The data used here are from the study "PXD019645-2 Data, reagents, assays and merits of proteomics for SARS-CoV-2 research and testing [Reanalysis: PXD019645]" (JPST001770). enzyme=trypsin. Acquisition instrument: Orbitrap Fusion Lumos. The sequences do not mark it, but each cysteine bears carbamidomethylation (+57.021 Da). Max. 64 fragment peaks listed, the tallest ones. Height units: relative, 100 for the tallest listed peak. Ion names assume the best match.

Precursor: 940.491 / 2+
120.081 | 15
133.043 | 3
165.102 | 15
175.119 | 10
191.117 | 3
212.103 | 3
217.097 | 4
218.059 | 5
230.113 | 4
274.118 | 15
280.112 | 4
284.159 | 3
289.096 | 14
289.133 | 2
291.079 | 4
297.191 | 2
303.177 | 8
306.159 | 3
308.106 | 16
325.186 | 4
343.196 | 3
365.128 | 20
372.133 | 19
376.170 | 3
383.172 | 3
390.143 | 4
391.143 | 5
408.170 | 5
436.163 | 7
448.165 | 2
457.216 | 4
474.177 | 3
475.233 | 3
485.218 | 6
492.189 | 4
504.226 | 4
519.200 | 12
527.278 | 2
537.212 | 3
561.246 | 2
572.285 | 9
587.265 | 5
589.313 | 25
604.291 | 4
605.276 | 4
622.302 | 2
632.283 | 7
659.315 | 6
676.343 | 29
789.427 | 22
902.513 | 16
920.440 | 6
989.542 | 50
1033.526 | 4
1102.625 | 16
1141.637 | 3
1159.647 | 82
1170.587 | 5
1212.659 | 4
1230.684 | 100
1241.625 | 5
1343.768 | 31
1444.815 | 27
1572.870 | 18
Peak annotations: 175.12 (y1 +R), 306.16 (y2 +M), 589.31 (y5 +PSV), 676.34 (y6 +S), 789.43 (y7 +L), 902.51 (y8 +L), 989.54 (y9 +S), 1102.63 (y10 +L), 1159.65 (y11 +G), 1230.68 (y12 +A), 1343.77 (y13 +I), 1444.82 (y14 +T), 1572.87 (y16 +GA), 308.11 (b2 +FC), 365.13 (b3 +G), 436.16 (b4 +A), 537.21 (b5 +T), 289.13 (y2-NH3), 475.23 (y4-NH3), 572.29 (y5-NH3), 659.32 (y6-NH3), 1141.64 (y11-H2O), 519.20 (b5-H2O), 632.28 (b6-H2O), 280.11 (a2), 408.17 (a4), 212.10 (internal GAT-H2O), 218.06 (internal CG), 230.11 (internal GAT), 284.16 (internal PSV), 289.10 (internal CGA), 343.20 (internal GATI), 390.14 (internal CGAT), 120.08 (imm F), 133.04 (imm C(cam))
Likeliest peptide: FCGATIAGLSLLSPSVMR (prob. 99%)
Modified residues: only the fixed ones
Formula: C82H138N22O24S2
Bonds covered: 14 of 17
Observed mass: 1878.967 Da